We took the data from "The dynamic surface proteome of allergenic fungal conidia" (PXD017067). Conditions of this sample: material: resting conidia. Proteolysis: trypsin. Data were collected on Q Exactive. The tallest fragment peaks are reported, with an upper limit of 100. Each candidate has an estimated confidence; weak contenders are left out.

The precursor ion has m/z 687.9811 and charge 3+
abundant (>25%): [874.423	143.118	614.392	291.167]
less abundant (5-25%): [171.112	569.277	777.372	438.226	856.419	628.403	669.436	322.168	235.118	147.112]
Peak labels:
a2	143.118
y1	147.112
b2	171.112
internal-PH	235.118
y3	291.167
y5	569.277
y7	777.372
y8-H2O	856.419
y8	874.423
Best match: AVGDANSDGSTNVPHAMFSGK
Confidence in the match: 90%
Not ruled out: none found
PTMs: none
Theoretical neutral mass: 2060.9222 Da
Error: -0.3 ppm
Backbone bonds with an ion: 6 of 20
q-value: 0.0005
Source protein: Thioredoxin reductase, putative (AFUA_5G03540, Q4WEM5)
Position in protein: 314-334
Observed mass: 2060.921 Da